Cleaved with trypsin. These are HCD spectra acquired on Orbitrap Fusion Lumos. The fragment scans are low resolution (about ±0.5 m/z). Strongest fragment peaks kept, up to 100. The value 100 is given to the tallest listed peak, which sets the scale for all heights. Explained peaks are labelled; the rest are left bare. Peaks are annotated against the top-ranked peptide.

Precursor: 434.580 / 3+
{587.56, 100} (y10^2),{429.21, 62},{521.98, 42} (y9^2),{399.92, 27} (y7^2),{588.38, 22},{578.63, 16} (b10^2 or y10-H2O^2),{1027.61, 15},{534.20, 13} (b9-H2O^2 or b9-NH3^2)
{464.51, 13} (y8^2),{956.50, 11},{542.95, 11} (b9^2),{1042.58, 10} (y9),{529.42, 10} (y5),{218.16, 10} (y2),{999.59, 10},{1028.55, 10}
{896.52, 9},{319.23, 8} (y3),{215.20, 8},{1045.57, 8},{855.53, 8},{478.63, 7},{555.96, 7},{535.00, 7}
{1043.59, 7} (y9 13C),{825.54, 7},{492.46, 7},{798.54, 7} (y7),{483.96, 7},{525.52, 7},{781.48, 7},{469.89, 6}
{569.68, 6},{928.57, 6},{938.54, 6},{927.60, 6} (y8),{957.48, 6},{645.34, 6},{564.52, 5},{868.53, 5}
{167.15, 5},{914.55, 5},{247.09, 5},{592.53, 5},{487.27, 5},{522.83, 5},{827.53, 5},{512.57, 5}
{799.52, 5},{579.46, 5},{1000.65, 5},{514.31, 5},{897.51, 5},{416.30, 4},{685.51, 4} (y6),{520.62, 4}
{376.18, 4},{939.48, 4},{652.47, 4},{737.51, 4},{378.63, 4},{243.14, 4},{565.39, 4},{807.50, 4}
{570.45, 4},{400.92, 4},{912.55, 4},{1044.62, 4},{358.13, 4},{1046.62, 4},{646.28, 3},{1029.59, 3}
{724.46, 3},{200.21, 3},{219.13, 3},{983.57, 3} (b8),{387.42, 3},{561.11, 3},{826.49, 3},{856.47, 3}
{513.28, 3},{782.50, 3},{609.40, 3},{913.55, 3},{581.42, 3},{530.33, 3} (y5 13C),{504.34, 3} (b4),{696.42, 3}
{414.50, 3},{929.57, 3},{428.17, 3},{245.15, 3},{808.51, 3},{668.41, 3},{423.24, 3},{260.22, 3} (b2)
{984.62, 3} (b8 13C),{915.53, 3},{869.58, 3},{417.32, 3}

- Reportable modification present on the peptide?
  The answer is no.

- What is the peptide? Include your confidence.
  KMDEIRPITAK
Certainty: 99%
Alternative assignments: none found

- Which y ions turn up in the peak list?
  y2, y3, y5, y6, y7, y8, y9 and y10.

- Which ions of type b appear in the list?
  b2, b4, b8 and b9.

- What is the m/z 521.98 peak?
  For m/z 521.98, the assignment is y9^2: the last 9 residues (DEIRPITAK), charge 2+.

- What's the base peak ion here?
  m/z 587.56 represents y10^2, namely the last 10 residues (MDEIRPITAK), charge 2+.